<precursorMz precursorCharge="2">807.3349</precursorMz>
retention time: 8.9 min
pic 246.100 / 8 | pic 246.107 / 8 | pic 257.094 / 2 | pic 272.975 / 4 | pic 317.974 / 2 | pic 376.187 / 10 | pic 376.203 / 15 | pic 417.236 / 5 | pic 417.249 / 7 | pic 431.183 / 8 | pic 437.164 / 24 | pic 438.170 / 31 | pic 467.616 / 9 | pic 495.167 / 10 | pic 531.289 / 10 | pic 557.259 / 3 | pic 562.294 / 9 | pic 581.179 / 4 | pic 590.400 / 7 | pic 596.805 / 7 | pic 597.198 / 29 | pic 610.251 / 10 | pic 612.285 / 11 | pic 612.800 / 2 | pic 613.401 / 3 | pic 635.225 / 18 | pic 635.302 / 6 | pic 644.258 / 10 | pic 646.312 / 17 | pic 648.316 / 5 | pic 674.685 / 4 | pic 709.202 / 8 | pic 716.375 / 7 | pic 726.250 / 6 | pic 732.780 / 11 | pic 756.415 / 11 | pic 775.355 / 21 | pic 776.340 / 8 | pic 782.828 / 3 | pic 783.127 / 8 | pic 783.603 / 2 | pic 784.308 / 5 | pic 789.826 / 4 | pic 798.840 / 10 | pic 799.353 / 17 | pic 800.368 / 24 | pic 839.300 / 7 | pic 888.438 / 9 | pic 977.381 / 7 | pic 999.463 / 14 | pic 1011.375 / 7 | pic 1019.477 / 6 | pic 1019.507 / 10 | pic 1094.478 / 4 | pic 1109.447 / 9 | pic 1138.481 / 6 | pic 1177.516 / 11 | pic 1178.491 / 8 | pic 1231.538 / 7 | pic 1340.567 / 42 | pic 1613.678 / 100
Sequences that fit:
  (cam)-SEYC(cam)ELEDGGLER, probability 70%
  none of these, probability 30%
Observed mass: 1612.655 Da
Assigned peaks: 246.107 (a2), 417.249 (y3), 437.164 (b3), 531.289 (y5), 597.198 (b4), 646.312 (y6), 726.250 (b5), 775.355 (y7), 798.840 (p-NH3++), 888.438 (y8), 999.463 (y9-H2O), 1177.516 (y10), 1340.567 (y11), 1613.678 (p)

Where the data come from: Material from Mus musculus was analysed. Recorded for this sample: method: nanoLC-MS/MS, timsTOF Pro. Digestion enzyme: trypsin.